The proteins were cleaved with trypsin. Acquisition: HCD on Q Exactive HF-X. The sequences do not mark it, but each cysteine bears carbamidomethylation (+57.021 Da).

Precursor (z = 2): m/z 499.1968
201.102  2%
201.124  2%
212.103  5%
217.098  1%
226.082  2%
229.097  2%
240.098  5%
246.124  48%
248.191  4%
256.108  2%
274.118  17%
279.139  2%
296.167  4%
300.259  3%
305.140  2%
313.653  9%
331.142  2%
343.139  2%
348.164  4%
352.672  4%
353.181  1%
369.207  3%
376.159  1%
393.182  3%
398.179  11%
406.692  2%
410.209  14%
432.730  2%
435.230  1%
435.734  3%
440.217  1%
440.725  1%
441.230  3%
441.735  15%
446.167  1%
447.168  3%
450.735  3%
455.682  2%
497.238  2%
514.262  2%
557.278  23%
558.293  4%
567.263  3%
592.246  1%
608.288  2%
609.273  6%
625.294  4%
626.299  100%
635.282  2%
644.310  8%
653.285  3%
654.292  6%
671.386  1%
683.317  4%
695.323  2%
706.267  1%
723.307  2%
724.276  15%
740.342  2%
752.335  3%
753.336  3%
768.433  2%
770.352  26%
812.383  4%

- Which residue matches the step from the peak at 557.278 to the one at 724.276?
  Between the peaks lies a gap of 166.998, matching serine (S) with phosphorylation, for which the residue mass is 166.998.

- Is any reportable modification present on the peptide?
  Yes. To report: phosphorylation on S3 and a heavy SILAC label on R7.

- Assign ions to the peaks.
  296.17 (y2 +DR[Label:13C(6)]), 410.21 (y3 +N), 557.28 (y4 +F), 279.14 (y4^2), 724.28 (y5 +S[Phospho]), 455.68 (y6^2 +W), 274.12 (b2 +SW), 393.18 (y3-17), 626.30 (y5-98), 706.27 (y5-18), 313.65 (y5-98^2), 812.38 (y6-98), 406.69 (y6-98^2), 447.17 (y6-17^2), 256.11 (b2-18), 343.14 (b3-98), 246.12 (a2)

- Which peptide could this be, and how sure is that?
  1. SWS[Phospho]FNDR[Label:13C(6)]	0.99